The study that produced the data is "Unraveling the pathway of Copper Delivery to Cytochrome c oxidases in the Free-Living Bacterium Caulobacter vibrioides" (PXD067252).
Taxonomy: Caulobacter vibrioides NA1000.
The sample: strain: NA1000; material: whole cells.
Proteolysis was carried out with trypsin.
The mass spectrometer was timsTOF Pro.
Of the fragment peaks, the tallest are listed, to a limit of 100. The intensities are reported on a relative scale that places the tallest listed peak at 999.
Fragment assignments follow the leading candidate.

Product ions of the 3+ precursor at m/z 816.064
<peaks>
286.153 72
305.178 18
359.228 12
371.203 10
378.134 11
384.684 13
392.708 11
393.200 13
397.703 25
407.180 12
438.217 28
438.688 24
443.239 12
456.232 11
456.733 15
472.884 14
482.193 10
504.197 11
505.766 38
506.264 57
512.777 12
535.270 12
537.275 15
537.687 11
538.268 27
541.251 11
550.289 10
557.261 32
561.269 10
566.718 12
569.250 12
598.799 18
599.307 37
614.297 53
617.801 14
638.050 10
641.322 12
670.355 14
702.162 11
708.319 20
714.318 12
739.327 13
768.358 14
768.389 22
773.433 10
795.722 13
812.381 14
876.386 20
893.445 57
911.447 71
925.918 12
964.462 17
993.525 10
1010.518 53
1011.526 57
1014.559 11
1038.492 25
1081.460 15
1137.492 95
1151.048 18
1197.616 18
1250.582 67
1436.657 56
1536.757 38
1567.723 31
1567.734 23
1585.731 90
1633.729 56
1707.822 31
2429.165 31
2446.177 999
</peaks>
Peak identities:
305.178 y3
371.203 b3
456.232 b9++
505.766 b10++
537.275 y5
557.261 b5
569.250 y11++
598.799 b11++
614.297 b6
739.327 y7
768.358 y14++
812.381 b8
876.386 y8
893.445 b9-H2O
911.447 b9
1010.518 b10
1011.526 b10 isotope
1038.492 y20++
1137.492 y11
1250.582 y12
1436.657 y13
2446.177 prec
Peptide call: RVDGEGPTVVWLGGFHSDMTGTK (prob. 0.99)
PTMs: none
Calculated monoisotopic mass: 2445.1747 Da
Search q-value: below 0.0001
Protein's organism: Caulobacter vibrioides
Neutral mass: 2445.170 Da
Residues whose order the peaks leave open: R1-D3, G4-E5, P7-T8, G13-F15, S17-D18, M19-T20, G21-K23